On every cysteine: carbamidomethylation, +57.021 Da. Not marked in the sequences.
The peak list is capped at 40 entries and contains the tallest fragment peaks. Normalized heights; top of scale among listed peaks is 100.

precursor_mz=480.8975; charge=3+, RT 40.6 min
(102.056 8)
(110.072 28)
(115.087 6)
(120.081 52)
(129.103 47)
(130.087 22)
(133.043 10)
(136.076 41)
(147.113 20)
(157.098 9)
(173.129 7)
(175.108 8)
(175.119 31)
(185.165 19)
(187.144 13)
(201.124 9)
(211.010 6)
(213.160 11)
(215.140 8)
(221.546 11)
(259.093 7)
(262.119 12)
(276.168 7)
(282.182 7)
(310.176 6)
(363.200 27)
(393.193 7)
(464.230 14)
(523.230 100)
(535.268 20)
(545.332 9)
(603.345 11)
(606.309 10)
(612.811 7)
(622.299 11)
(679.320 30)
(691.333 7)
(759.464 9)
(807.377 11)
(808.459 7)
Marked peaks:
102.06  E immonium
129.10  int GV-28
133.04  C(cam) immonium
136.08  Y immonium
157.10  int GV
175.12  y1
185.17  a2
213.16  b2
259.09  int EE
262.12  y4^2
276.17  y2
363.20  y3
523.23  y4
622.30  y5
679.32  y6
691.33  b6
807.38  y8
Suggested sequence: VLEEYGAGVCSTR
Confidence in the match: very high
Modifications: only the fixed ones; Calculated mass: 1439.6715 Da; Explained intensity: 56%; Cleavages seen: 9 of 12; Order taken from the database: V1-L2, E3-Y5

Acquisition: Sampled organism(s): Homo sapiens. Sample conditions: material: bladder tissue; method: LC-MS/MS, Q Exactive HF. For digestion, trypsin was used. Fragmentation by HCD.